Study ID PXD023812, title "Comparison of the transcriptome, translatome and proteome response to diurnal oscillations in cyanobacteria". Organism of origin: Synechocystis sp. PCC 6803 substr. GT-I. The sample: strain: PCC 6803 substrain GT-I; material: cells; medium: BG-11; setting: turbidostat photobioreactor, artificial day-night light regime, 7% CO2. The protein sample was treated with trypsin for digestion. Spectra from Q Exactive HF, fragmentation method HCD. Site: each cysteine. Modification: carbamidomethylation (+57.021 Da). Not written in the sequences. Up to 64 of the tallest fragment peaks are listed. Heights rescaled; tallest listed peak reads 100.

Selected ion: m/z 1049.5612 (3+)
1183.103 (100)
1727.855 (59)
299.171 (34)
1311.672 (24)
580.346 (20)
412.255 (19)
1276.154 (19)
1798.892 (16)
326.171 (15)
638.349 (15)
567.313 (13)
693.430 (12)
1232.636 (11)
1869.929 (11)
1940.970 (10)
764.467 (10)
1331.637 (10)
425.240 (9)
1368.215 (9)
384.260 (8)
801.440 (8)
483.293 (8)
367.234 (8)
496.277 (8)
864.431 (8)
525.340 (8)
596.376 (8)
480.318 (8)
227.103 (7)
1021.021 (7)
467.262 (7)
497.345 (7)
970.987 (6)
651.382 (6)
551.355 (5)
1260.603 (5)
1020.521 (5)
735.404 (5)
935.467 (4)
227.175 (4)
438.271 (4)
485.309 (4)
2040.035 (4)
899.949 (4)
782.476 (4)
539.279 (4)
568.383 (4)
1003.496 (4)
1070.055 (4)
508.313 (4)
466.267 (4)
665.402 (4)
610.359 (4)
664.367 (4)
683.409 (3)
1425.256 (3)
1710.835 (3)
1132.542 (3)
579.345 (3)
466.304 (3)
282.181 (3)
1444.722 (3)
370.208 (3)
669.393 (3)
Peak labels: 485.309: y5; 801.440: y7 +RC; 1003.496: y9 +SD; 1132.542: y10 +E; 1260.603: y11 +Q; 1331.637: y12 +A; 1444.722: y13 +L; 1727.855: y15 +PW; 864.431: y15^2; 1798.892: y16 +A; 899.949: y16^2; 1869.929: y17 +A; 935.467: y17^2; 1940.970: y18 +A; 970.987: y18^2; 2040.035: y19 +V; 1020.521: y19^2; 1070.055: y20^2 +V; 1183.103: y22^2 +PE; 1232.636: y23^2 +V; 1276.154: y24^2 +S; 1311.672: y25^2 +A; 1368.215: y26^2 +L; 299.171: b3 +LGQ; 412.255: b4 +L; 525.340: b5 +L; 596.376: b6 +A; 683.409: b7 +S; 782.476: b8 +V; 1710.835: y15-NH3; 508.313: b5-NH3; 579.345: b6-NH3; 665.402: b7-H2O; 764.467: b8-H2O; 384.260: a4; 497.345: a5; 568.383: a6; 227.103: int. PE; 227.175: int. LL; 282.181: int. PAL; 326.171: int. VPE; 425.240: int. VPEV; 496.277: int. PEVVA; 567.313: int. PEVVAA; 1021.021: y19^2 M+1
First choice: LGQLLASVPEVVAAAPWLAQESDRCPALGK - 99%
Mods: only the fixed ones
Formula: C140H228N38O42S
Monoisotopic mass: 3145.6594 Da
Precursor mass error: +0.8 ppm
Matched intensity: 81%
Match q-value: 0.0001
Source protein: UDP-N-acetylmuramoyl-L-alanyl-D-glutamate--2,6-diaminopimelate ligase (murE, Q55469)
Position in protein: 4-33
Protein's organism: Synechocystis sp.
Observed mass: 3145.662 Da
Order not shown by the fragments: L1-Q3, P9-E10, P16-W17, S22-D23, R24-C25, P26-K30